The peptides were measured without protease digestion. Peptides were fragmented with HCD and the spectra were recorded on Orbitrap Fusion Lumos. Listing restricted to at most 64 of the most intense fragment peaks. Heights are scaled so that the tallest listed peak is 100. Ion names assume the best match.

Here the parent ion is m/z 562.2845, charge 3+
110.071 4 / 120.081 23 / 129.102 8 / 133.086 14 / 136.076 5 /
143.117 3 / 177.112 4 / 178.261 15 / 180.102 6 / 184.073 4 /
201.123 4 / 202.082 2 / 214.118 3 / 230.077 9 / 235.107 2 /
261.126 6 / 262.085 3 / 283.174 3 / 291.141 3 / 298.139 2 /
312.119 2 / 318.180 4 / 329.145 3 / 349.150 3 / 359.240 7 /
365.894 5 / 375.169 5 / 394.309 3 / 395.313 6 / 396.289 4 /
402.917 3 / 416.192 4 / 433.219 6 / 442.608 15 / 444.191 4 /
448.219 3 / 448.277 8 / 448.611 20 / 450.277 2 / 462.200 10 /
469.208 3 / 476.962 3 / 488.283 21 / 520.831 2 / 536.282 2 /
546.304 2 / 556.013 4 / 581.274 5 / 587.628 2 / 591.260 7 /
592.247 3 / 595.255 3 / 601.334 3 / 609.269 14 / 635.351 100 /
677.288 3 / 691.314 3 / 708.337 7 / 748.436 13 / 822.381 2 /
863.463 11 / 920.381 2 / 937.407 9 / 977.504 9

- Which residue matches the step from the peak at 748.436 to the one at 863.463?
  The interval measures 115.027 and matches aspartate (D), residue mass 115.027.

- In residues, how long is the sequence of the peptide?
  The peptide is 14 residues long.

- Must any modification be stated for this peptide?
  Yes: oxidation on M2.

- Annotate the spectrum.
    359.240 y3 +RIA
  488.283 y4 +E
  635.351 y5 +F
  318.180 y5²⁺
  748.436 y6 +I
  863.463 y7 +D
  977.504 y8 +N
  261.126 b2 +IM[+15.9949]
  375.169 b3 +N
  462.200 b4 +S
  609.269 b5 +F
  708.337 b6 +V
  822.381 b7 +N
  937.407 b8 +D
  444.191 b4-H2O
  591.260 b5-H2O
  592.247 b5-NH3
  691.314 b6-NH3
  920.381 b8-NH3
  581.274 a5
  184.073 internal NS-H2O
  202.082 internal NS
  214.118 internal VN
  230.077 internal ND
  235.107 internal SF
  262.085 internal M[+15.9949]N
  329.145 internal VND
  349.150 internal NSF
  433.219 internal FER
  448.219 internal NSFV
  546.304 internal IFER
  120.081 immonium F

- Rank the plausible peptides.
  IM[+15.9949]NSFVNDIFERIA
Probability: 99%